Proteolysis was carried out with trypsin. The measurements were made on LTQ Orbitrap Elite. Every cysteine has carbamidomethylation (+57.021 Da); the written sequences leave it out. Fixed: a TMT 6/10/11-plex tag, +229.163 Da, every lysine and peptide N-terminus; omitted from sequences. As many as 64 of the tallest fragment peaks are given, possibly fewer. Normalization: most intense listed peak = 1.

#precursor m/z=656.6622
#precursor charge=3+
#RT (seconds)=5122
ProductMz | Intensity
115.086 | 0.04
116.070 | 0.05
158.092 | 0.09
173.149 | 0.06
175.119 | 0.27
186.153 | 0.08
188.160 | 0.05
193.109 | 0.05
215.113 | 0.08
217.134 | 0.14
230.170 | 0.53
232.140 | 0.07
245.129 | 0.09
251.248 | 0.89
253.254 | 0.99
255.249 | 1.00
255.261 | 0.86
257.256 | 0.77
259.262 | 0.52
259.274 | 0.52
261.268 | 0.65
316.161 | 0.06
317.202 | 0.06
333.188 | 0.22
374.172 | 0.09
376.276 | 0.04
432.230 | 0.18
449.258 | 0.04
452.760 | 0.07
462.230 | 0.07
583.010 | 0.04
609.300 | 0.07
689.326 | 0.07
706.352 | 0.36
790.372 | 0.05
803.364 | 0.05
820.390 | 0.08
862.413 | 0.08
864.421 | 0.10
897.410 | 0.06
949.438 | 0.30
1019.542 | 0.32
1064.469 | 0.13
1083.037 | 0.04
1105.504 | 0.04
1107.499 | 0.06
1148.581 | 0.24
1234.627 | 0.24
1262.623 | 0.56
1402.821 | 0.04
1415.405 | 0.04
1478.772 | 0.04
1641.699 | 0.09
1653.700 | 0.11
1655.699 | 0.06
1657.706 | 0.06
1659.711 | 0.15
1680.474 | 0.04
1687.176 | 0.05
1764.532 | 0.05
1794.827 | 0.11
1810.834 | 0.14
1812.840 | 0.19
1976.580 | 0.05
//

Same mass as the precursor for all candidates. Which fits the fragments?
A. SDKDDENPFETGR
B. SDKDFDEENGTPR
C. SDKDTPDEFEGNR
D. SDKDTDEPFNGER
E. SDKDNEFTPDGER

A: SDKDDENPFETGR.

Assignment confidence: 99%
What each peak is:
y1: 175.119
y2: 232.140
y3: 333.188
y4: 462.230
y5: 609.300
y6: 706.352
y7: 820.390
y8: 949.438
y9: 1064.469
b1: 317.202
b2: 432.230
b4²⁺: 452.760
b5: 1019.542
b6: 1148.581
b7: 1262.623
y1-NH3: 158.092
y2-NH3: 215.113
y3-NH3: 316.161
y6-NH3: 689.326
y7-NH3: 803.364
a7: 1234.627
internal PFE: 374.172
tag ion: 230.170